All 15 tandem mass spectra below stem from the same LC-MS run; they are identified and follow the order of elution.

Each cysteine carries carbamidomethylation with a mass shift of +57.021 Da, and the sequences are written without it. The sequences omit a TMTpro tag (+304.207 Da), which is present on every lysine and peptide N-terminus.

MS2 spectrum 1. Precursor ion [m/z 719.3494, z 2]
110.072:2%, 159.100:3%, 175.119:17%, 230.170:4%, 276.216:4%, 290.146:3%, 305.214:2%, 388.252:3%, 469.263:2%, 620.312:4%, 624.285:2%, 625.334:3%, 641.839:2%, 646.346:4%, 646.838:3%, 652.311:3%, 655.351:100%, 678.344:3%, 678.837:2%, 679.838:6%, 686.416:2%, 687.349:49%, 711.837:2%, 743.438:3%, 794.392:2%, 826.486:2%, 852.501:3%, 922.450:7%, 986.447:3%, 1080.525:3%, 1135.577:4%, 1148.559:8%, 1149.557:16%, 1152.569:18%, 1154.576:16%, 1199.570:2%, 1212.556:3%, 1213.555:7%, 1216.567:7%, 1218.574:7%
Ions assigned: 175.119 [y1] | 290.146 [y2] | 986.447 [y10] | 1148.559 [b9] | 624.285 [y6-CH4SO] | 794.392 [y8-CH4SO] | 922.450 [y10-CH4SO] | 686.416 [b5-CH4SO] | 743.438 [b6-CH4SO] | 687.349 [p-CH4SO^2+] | 110.072 [immonium H] | 305.214 [intact tag]
Proposed peptide: M(ox)GAGLGHGM(ox)DR
Match probability: 0.90
Formula: C51[13C]7H97N17[15N]2O19S2; Precursor mass error: +1.2 ppm; Bond coverage: 3 of 10; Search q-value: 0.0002; Neutral mass: 1436.684 Da

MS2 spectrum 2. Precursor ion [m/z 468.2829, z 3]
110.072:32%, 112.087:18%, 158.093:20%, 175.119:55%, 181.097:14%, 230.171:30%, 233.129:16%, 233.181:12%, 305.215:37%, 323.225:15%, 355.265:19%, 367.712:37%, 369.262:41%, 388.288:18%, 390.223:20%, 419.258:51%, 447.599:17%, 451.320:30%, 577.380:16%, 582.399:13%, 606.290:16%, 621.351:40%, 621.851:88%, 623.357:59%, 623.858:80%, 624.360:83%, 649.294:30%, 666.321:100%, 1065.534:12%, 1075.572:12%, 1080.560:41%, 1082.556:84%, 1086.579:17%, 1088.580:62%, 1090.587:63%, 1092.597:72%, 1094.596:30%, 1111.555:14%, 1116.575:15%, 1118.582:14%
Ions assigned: 175.119 [y1] | 666.321 [y6] | 369.262 [b1^2+] | 158.093 [y1-NH3] | 649.294 [y6-NH3] | 112.087 [immonium R-NH3] | 305.215 [intact tag]
Proposed peptide: KPYGSSR
Match probability: 0.85
Close rivals: something unlisted - 0.15
Formula: C50[13C]14H105N13[15N]4O17; Precursor mass error: +3.1 ppm; Bond coverage: 2 of 6; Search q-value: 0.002; Neutral mass: 1401.827 Da

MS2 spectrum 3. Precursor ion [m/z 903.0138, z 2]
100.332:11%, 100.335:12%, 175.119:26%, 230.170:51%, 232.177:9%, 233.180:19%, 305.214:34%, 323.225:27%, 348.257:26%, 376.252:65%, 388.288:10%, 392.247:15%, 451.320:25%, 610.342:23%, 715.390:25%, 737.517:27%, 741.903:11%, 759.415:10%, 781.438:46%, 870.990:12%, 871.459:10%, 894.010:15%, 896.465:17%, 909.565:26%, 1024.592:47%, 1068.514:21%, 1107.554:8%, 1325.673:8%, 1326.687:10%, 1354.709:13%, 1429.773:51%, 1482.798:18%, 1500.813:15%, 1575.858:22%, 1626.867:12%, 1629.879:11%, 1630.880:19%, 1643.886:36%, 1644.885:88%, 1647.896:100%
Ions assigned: 451.320 [y1] | 781.438 [y5] | 896.465 [y6] | 1068.514 [y8] | 737.517 [b1] | 909.565 [b3] | 1024.592 [b4] | 1354.709 [b8] | 894.010 [p-H2O^2+] | 305.214 [intact tag]
Proposed peptide: KGDDGSGEK
Match probability: 0.99
Formula: C58[13C]21H132N14[15N]6O26; Precursor mass error: -1.0 ppm; Bond coverage: 4 of 8; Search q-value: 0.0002; Neutral mass: 1804.013 Da

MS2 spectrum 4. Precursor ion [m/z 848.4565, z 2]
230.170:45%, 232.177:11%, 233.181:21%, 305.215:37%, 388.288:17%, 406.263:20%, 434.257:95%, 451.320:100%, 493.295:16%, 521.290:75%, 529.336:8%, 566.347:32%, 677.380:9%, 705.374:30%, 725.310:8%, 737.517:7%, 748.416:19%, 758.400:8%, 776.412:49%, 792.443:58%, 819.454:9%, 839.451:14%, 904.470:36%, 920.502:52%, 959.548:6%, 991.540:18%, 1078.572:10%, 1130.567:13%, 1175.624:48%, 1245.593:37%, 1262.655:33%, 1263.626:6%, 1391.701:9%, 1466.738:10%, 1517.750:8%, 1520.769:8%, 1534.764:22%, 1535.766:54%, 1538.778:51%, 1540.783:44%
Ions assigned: 451.320 [y1] | 566.347 [y2] | 792.443 [y4] | 920.502 [y6] | 991.540 [y7] | 1078.572 [y8] | 1175.624 [y9] | 1262.655 [y10] | 434.257 [b1] | 521.290 [b2] | 705.374 [b4] | 776.412 [b5] | 904.470 [b7] | 1130.567 [b9] | 1245.593 [b10] | 677.380 [y3-H2O] | 758.400 [b5-H2O] | 406.263 [a1] | 493.295 [a2] | 748.416 [a5] | 839.451 [p-H2O^2+] | 305.215 [intact tag]
Proposed peptide: ESPSAAGPEDK
Match probability: 0.99
Formula: C60[13C]14H120N14[15N]4O26; Precursor mass error: +0.7 ppm; Bond coverage: 8 of 10; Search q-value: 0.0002; Neutral mass: 1694.898 Da

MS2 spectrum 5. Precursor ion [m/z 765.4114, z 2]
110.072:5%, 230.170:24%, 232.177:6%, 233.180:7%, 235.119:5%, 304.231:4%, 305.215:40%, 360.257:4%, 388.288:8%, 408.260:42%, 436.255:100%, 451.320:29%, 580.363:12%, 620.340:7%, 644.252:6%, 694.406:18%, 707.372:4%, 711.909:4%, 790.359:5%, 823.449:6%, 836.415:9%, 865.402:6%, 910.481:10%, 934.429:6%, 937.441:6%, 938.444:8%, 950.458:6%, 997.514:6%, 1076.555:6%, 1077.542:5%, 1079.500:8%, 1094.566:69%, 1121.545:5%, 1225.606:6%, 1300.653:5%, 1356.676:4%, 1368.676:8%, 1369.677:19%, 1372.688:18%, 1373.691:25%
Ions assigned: 451.320 [y1] | 580.363 [y2] | 694.406 [y3] | 823.449 [y4] | 910.481 [y5] | 997.514 [y6] | 1094.566 [y7] | 436.255 [b1] | 620.340 [b3] | 707.372 [b4] | 836.415 [b5] | 950.458 [b6] | 1079.500 [b7] | 1076.555 [y7-H2O] | 1077.542 [y7-NH3] | 408.260 [a1] | 644.252 [internal-PSSENE] | 305.215 [intact tag]
Proposed peptide: MPSSENEK
Match probability: 0.99
Formula: C52[13C]14H110N12[15N]4O22S; Precursor mass error: +2.0 ppm; Bond coverage: 7 of 7; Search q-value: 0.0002; Neutral mass: 1528.808 Da

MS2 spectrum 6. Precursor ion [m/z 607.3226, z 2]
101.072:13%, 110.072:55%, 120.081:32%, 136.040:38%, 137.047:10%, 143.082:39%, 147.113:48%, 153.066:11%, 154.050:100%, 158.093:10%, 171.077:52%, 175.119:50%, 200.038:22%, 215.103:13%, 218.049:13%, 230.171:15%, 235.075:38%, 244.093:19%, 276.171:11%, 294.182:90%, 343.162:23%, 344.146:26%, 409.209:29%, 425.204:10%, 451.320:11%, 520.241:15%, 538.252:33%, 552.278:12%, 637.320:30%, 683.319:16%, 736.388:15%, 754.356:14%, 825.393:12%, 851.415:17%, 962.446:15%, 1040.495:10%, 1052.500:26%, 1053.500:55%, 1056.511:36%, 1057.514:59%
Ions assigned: 175.119 [y1] | 552.278 [b2] | 683.319 [b3] | 754.356 [b4] | 825.393 [b5] | 158.093 [y1-NH3]
Proposed peptide: SCMAATLR
Match probability: 0.90
Formula: C43[13C]7H89N13[15N]2O15S2; Precursor mass error: +2.2 ppm; Bond coverage: 5 of 7; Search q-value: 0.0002; Neutral mass: 1212.631 Da

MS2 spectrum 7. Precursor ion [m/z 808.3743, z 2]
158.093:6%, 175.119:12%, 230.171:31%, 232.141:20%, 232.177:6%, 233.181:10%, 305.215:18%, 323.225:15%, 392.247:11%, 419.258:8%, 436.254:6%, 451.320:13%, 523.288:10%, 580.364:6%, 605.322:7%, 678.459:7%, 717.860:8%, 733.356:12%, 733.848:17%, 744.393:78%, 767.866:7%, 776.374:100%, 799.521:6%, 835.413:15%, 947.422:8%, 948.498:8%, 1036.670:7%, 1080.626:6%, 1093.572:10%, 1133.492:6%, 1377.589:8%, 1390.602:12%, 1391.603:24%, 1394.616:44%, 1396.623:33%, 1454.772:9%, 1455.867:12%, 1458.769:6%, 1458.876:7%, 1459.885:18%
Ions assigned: 175.119 [y1] | 232.141 [y2] | 419.258 [b1] | 605.322 [b3] | 835.413 [b5] | 948.498 [b6] | 158.093 [y1-NH3] | 947.422 [y8-CH4SO] | 1133.492 [y10-CH4SO] | 776.374 [p-CH4SO^2+] | 305.215 [intact tag]
Proposed peptide: NGETELCM(ox)EGR
Match probability: 0.90
Formula: C57[13C]7H107N17[15N]2O25S2; Precursor mass error: +2.4 ppm; Bond coverage: 6 of 10; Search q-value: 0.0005; Neutral mass: 1614.734 Da

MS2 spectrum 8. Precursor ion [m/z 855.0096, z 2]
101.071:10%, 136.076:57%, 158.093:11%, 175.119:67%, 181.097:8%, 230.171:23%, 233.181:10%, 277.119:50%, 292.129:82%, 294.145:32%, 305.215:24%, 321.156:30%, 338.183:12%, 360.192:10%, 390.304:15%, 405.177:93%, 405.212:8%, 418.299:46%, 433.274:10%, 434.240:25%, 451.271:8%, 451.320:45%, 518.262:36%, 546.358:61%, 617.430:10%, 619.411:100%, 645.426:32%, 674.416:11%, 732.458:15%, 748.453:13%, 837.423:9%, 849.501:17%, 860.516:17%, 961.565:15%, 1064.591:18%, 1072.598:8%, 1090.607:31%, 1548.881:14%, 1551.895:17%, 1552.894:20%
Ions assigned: 451.320 [y1] | 619.411 [y3] | 748.453 [y4] | 849.501 [y5] | 1064.591 [y7] | 418.299 [b1] | 546.358 [b2] | 645.426 [b3] | 732.458 [b4] | 860.516 [b5] | 961.565 [b6] | 1090.607 [b7] | 1072.598 [b7-H2O] | 390.304 [a1] | 617.430 [a3] | 101.071 [immonium Q] | 305.215 [intact tag]
Proposed peptide: LQVSQTEPAK
Match probability: 0.99
Formula: C63[13C]14H131N15[15N]4O23; Precursor mass error: +1.8 ppm; Bond coverage: 8 of 9; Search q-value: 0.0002; Neutral mass: 1708.005 Da

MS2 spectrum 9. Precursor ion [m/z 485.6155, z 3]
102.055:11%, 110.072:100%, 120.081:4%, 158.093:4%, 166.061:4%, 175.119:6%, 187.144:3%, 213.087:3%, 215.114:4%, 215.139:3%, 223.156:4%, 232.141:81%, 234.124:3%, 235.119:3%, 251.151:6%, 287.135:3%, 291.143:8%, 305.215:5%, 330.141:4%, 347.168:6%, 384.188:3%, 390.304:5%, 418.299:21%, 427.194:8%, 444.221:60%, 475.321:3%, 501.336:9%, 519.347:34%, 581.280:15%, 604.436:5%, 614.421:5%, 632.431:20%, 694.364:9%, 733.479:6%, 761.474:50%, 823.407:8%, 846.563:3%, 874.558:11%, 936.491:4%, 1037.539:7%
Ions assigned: 175.119 [y1] | 232.141 [y2] | 347.168 [y3] | 444.221 [y4] | 581.280 [y5] | 291.143 [y5^2+] | 694.364 [y6] | 823.407 [y7] | 936.491 [y8] | 1037.539 [y9] | 418.299 [b1] | 519.347 [b2] | 632.431 [b3] | 761.474 [b4] | 874.558 [b5] | 158.093 [y1-NH3] | 215.114 [y2-NH3] | 330.141 [y3-NH3] | 427.194 [y4-NH3] | 501.336 [b2-H2O] | 614.421 [b3-H2O] | 390.304 [a1] | 604.436 [a3] | 733.479 [a4] | 846.563 [a5] | 187.144 [internal-TI-CO] | 213.087 [internal-PD] | 215.139 [internal-TI] | 223.156 [internal-LH-CO] | 235.119 [internal-HP] | 251.151 [internal-LH] | 102.055 [immonium E] | 110.072 [immonium H] | 305.215 [intact tag]
Proposed peptide: LTIELHPDGR
Match probability: 0.99
Formula: C58[13C]7H108N16[15N]2O19; Precursor mass error: +2.3 ppm; Bond coverage: 9 of 9; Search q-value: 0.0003; Neutral mass: 1453.825 Da

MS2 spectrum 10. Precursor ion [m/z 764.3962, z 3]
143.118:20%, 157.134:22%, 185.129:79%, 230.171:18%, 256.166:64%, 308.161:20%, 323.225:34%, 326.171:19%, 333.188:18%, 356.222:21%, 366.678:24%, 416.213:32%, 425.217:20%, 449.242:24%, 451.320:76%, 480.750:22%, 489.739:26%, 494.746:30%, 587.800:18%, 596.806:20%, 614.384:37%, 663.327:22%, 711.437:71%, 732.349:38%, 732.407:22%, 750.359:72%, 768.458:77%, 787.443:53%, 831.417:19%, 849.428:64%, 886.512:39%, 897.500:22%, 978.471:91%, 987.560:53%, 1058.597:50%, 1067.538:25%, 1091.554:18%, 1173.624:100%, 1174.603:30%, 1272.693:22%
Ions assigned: 451.320 [y1] | 614.384 [y2] | 711.437 [y3] | 356.222 [y3^2+] | 768.458 [y4] | 897.500 [y5] | 663.327 [b3] | 750.359 [b4] | 849.428 [b5] | 978.471 [b6] | 1091.554 [b7] | 732.349 [b4-H2O] | 831.417 [b5-H2O] | 1174.603 [b8-H2O]
Proposed peptide: DENSVELTMAEGPYK
Match probability: 0.99
Formula: C87[13C]14H161N19[15N]4O34S; Precursor mass error: +0.9 ppm; Bond coverage: 10 of 14; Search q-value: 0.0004; Neutral mass: 2290.167 Da

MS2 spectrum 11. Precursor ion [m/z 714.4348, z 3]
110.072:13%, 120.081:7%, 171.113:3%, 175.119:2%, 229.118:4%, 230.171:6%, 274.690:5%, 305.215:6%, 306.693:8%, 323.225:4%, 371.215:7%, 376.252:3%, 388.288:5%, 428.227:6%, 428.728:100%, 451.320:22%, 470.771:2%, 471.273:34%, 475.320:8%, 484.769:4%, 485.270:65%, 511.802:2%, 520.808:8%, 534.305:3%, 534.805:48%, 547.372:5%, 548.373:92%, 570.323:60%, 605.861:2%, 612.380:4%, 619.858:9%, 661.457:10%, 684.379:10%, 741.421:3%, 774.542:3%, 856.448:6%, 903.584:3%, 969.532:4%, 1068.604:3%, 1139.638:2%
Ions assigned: 451.320 [y1] | 548.373 [y2] | 274.690 [y2^2+] | 661.457 [y3] | 774.542 [y4] | 903.584 [y5] | 376.252 [b1] | 475.320 [b2] | 612.380 [b3] | 306.693 [b3^2+] | 741.421 [b4] | 371.215 [b4^2+] | 856.448 [b5] | 428.728 [b5^2+] | 969.532 [b6] | 485.270 [b6^2+] | 1068.604 [b7] | 534.805 [b7^2+] | 1139.638 [b8] | 570.323 [b8^2+] | 619.858 [b9^2+] | 684.379 [b10^2+] | 171.113 [internal-VA] | 229.118 [internal-DI] | 110.072 [immonium H] | 305.215 [intact tag]
Proposed peptide: AVHEDIVAVELLPK
Match probability: 0.99
Formula: C86[13C]14H167N19[15N]4O27; Precursor mass error: +3.4 ppm; Bond coverage: 13 of 13; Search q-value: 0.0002; Neutral mass: 2140.283 Da

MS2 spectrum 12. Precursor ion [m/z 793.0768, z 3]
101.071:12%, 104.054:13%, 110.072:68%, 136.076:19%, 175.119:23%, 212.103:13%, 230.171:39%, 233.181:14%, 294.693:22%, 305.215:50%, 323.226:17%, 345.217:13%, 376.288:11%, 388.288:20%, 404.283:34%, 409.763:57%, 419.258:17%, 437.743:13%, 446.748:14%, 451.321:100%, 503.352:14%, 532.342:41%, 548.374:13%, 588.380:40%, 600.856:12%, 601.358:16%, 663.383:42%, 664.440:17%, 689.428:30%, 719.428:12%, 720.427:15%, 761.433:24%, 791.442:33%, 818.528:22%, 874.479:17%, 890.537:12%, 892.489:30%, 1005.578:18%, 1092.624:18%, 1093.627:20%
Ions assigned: 451.321 [y1] | 588.380 [y2] | 294.693 [y2^2+] | 689.428 [y3] | 345.217 [y3^2+] | 419.258 [b1] | 532.342 [b2] | 663.383 [b3] | 791.442 [b4] | 892.489 [b5] | 1005.578 [b6] | 874.479 [b5-H2O] | 101.071 [immonium Q] | 104.054 [immonium M] | 110.072 [immonium H] | 136.076 [immonium Y] | 305.215 [intact tag]
Proposed peptide: NLMQTLM(ox)EDYETHK
Match probability: 0.99
Formula: C90[13C]14H167N21[15N]4O33S2; Precursor mass error: +5.7 ppm; Bond coverage: 9 of 13; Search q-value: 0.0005; Neutral mass: 2376.209 Da

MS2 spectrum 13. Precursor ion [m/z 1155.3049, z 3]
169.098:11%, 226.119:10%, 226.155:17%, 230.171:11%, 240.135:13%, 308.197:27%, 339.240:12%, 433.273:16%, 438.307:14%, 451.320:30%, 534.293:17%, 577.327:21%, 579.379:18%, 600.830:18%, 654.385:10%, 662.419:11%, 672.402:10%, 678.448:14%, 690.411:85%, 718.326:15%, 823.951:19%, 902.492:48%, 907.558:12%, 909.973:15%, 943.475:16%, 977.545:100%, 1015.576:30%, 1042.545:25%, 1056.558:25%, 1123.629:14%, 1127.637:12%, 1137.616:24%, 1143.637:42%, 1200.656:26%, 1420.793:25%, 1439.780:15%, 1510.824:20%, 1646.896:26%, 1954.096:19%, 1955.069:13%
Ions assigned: 451.320 [y1] | 579.379 [y2] | 678.448 [y3] | 907.558 [y5] | 1123.629 [y7] | 1420.793 [y10] | 1646.896 [y12] | 823.951 [y12^2+] | 1954.096 [y15] | 977.545 [y15^2+] | 433.273 [b1] | 577.327 [b3] | 690.411 [b4] | 902.492 [b6] | 1015.576 [b7] | 1143.637 [b8] | 1200.656 [b9] | 1439.780 [b12] | 1510.824 [b13] | 672.402 [b4-H2O] | 662.419 [a4] | 169.098 [internal-PA] | 226.119 [internal-GPA] | 240.135 [internal-PAA] | 308.197 [internal-PPL] | 534.293 [internal-PPLPE]
Proposed peptide: QGSLPDIQGPAAAPPLPEPSLTDTQVQK
Match probability: 0.99
Formula: C141[13C]14H253N35[15N]4O49; Precursor mass error: +2.1 ppm; Bond coverage: 16 of 27; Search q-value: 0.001; Neutral mass: 3462.893 Da

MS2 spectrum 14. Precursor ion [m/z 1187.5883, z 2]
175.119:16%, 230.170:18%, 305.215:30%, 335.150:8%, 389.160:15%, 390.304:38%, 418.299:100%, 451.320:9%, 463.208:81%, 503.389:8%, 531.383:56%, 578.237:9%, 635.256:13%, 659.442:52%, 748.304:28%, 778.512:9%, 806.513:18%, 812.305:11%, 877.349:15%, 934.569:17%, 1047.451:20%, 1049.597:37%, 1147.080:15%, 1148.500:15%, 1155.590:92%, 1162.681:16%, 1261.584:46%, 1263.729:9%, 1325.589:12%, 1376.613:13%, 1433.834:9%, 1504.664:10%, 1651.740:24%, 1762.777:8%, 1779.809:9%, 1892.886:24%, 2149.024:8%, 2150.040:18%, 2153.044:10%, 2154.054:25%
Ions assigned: 175.119 [y1] | 335.150 [y2] | 463.208 [y3] | 578.237 [y4] | 812.305 [y6] | 1325.589 [y11] | 418.299 [b1] | 531.383 [b2] | 659.442 [b3] | 806.513 [b4] | 934.569 [b5] | 1049.597 [b6] | 1162.681 [b7] | 1263.729 [b8] | 1433.834 [b10] | 748.304 [y6-CH4SO] | 877.349 [y7-CH4SO] | 1047.451 [y9-CH4SO] | 1148.500 [y10-CH4SO] | 1261.584 [y11-CH4SO] | 1376.613 [y12-CH4SO] | 1504.664 [y13-CH4SO] | 1651.740 [y14-CH4SO] | 1779.809 [y15-CH4SO] | 1892.886 [y16-CH4SO] | 390.304 [a1] | 503.389 [a2] | 778.512 [a4] | 1155.590 [p-CH4SO^2+] | 305.215 [intact tag]
Proposed peptide: LLQFQDLTGIESM(ox)DQCR
Match probability: 0.99
Formula: C94[13C]7H165N25[15N]2O34S2; Precursor mass error: -0.4 ppm; Bond coverage: 14 of 16; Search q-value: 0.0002; Neutral mass: 2373.162 Da

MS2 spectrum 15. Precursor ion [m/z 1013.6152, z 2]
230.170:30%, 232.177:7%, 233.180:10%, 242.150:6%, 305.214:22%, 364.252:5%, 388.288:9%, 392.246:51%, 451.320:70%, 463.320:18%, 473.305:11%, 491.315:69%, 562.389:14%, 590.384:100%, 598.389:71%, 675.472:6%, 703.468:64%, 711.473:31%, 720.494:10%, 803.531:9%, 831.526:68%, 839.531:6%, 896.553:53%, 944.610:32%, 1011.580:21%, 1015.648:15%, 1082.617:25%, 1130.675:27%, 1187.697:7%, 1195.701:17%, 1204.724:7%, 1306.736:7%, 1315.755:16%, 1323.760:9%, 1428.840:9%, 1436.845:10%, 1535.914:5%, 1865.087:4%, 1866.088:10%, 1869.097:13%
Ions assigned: 451.320 [y1] | 598.389 [y2] | 711.473 [y3] | 839.531 [y4] | 896.553 [y5] | 1011.580 [y6] | 1082.617 [y7] | 1195.701 [y8] | 1323.760 [y9] | 1436.845 [y10] | 1535.914 [y11] | 392.246 [b1] | 491.315 [b2] | 590.384 [b3] | 703.468 [b4] | 831.526 [b5] | 944.610 [b6] | 1015.648 [b7] | 1130.675 [b8] | 1187.697 [b9] | 1315.755 [b10] | 1428.840 [b11] | 1306.736 [y9-NH3] | 473.305 [b2-H2O] | 364.252 [a1] | 463.320 [a2] | 562.389 [a3] | 675.472 [a4] | 803.531 [a5] | 242.150 [internal-LQ] | 305.214 [intact tag]
Proposed peptide: SVVLQLADGQIFK
Match probability: 0.99
Formula: C81[13C]14H158N18[15N]4O25; Precursor mass error: +1.9 ppm; Bond coverage: 12 of 12; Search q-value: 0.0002; Neutral mass: 2025.216 Da

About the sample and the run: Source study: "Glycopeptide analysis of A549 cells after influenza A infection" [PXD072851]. Sample conditions: organism: Homo sapiens; influenza A virus; strain: A549; material: cells; fraction: F13. Proteins were proteolysed with trypsin. Ions fragmented via HCD.